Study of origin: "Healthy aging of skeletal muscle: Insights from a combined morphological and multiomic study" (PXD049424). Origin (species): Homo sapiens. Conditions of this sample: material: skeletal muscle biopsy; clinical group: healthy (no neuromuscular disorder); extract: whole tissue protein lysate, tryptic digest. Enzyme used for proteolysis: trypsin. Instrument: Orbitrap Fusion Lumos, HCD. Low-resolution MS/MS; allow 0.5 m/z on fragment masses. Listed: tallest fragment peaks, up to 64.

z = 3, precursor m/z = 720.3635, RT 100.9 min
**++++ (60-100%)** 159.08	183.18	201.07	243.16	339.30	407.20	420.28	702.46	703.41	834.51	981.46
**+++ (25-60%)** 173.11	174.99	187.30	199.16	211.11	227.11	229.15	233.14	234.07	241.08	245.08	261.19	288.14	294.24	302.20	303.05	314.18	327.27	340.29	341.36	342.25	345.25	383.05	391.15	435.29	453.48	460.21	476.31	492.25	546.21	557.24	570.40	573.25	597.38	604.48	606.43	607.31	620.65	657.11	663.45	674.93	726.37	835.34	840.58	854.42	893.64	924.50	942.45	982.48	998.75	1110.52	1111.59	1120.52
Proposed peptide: EPLIPIQEEEFIDWWSK
Estimated confidence: very high, 99%
Modified residues: none | Precursor error: +3.0 ppm | Source protein: Dysferlin (DYSF, O75923) | Taxon: Homo sapiens | Stretches of unproven order: E1-P2, L3-E8, I12-D13, S16-K17
Annotated peaks:
981.46,y7
834.51,y6
159.08,imm(W)
420.28,y3
227.11,b2
982.48,y7 13C
199.16,a2
835.34,y6 13C
606.43,y4
663.45,b6 or b11²⁺
234.07,y2
1110.52,y8
620.65,y9²⁺